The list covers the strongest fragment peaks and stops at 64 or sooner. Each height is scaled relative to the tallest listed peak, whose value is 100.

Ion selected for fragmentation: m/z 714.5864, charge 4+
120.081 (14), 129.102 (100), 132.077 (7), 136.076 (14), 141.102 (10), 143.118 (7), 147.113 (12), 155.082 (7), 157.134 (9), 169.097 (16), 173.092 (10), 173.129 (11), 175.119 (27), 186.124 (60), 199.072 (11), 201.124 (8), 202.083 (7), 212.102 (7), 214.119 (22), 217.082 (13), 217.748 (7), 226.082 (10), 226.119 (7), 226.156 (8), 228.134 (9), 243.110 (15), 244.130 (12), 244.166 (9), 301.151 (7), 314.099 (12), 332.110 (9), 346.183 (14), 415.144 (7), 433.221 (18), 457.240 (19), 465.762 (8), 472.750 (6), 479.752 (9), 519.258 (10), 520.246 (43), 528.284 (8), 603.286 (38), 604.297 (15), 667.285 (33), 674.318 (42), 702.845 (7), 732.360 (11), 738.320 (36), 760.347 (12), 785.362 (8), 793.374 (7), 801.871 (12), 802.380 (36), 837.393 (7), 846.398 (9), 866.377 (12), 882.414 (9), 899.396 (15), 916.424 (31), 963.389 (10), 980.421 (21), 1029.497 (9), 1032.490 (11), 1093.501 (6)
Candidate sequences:
- NVKDFGAKGDGVTDDTAAINQAM(ox)SSGNR - 99%
Modified residues: oxidation on M23 | Elemental formula: C115H187N37O46S | Error: +0.5 ppm | Matched intensity: 67% | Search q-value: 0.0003 | Precursor neutral mass: 2854.316 Da | Order not shown by the fragments: N1-V2, K3-D4, G6-A7, K8-D14, T16-A17, G26-N27
Assignments: 120.081 = immonium F | 155.082 = internal TA-H2O | 173.092 = internal TA | 173.129 = internal VT-CO | 175.119 = y1 | 186.124 = a2 | 199.072 = internal TD-H2O | 201.124 = internal VT | 214.119 = b2 | 217.082 = internal TD | 228.134 = internal IN | 243.110 = internal NQ | 244.130 = internal KD | 301.151 = internal KGD | 314.099 = internal TDD-H2O | 332.110 = internal TDD | 346.183 = y3 | 433.221 = y4 | 457.240 = b4 | 520.246 = y5 | 603.286 = y6-CH4SO | 604.297 = b5 | 667.285 = y6 | 674.318 = y7-CH4SO | 702.845 = b14 2+ | 732.360 = b7 | 738.320 = y7 | 760.347 = b15 2+ | 801.871 = b16-H2O 2+ | 802.380 = b16-NH3 2+ | 837.393 = b25 3+ | 846.398 = b17 2+ | 866.377 = y8 | 916.424 = y9-CH4SO | 963.389 = y9-NH3 | 980.421 = y9 | 1093.501 = y10

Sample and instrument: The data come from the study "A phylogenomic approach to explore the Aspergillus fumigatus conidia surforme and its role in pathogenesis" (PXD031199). The sample: material: conidial surface peptides (trypsin shaving); medium: potato dextrose agar. The digestion used trypsin. Mass spectrometer used: Q Exactive HF.